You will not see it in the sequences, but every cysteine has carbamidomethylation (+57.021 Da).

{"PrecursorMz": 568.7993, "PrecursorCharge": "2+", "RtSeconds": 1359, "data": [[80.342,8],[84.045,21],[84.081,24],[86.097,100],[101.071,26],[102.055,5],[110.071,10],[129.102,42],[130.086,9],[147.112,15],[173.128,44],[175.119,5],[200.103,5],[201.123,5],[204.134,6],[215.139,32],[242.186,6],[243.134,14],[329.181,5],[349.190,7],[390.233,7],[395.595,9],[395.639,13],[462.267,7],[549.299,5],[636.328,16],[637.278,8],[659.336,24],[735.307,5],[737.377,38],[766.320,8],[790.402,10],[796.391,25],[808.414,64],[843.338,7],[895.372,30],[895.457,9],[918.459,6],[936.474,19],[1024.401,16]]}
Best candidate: SLQATSSTVSR (secure, 99%)
Formula: C45H81N15O19 | Precursor error: +0.6 ppm | Matched intensity: 53% | Bond coverage: 7 of 10 | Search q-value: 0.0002 | Order not fixed by the main ion series: S1-L2, T8-S10
Labelled peaks: [(84.045, "imm. Q-NH3"), (86.097, "imm. L/I"), (101.071, "imm. Q"), (173.128, "a2"), (175.119, "y1"), (200.103, "int(QA)"), (201.123, "b2"), (329.181, "b3"), (462.267, "y4"), (549.299, "y5"), (636.328, "y6"), (737.377, "y7"), (790.402, "y8-H2O"), (808.414, "y8"), (918.459, "y9-H2O"), (936.474, "y9")]
Probable co-eluting peptide: LKVHGPDVSGK [z=2] - y1 147.112, y2 204.134, b2 242.186, y4 390.233, y7 659.336, y8 796.391, y9 895.457

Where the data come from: Sample origin: Schistosoma mansoni. Protein digestion was performed with trypsin.